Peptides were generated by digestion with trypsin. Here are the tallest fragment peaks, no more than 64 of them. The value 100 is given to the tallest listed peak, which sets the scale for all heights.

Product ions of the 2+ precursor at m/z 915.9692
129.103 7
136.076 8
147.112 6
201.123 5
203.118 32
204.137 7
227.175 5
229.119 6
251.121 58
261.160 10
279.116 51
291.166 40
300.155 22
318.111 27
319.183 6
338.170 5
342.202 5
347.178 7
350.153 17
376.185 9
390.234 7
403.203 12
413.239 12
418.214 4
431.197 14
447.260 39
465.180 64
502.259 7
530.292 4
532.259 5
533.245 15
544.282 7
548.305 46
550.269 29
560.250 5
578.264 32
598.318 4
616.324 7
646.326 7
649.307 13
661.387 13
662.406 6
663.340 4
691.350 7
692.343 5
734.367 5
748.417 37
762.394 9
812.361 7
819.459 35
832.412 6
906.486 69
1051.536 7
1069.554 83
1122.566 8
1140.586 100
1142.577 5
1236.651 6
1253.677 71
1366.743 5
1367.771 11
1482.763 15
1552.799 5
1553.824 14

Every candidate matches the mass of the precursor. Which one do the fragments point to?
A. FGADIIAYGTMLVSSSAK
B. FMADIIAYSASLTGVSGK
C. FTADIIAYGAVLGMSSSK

Option B. The number of matched b and y ions is 1 for A, 20 for B and 3 for C.

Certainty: confident, 99%
Fragment assignments: 147.112 y1, 204.137 y2, 291.166 y3, 390.234 y4, 447.260 y5, 548.305 y6, 661.387 y7, 748.417 y8, 819.459 y9, 906.486 y10, 1069.554 y11, 1140.586 y12, 1253.677 y13, 1366.743 y14, 279.116 b2, 350.153 b3, 465.180 b4, 578.264 b5, 691.350 b6, 762.394 b7, 129.103 y1-H2O, 530.292 y6-H2O, 1051.536 y11-H2O, 1122.566 y12-H2O, 1236.651 y13-NH3, 560.250 b5-H2O, 251.121 a2, 550.269 a5, 201.123 int. SL, 227.175 int. II, 229.119 int. DI, 300.155 int. ADI, 318.111 int. MAD, 342.202 int. DII, 413.239 int. ADII, 431.197 int. MADI, 136.076 immonium Y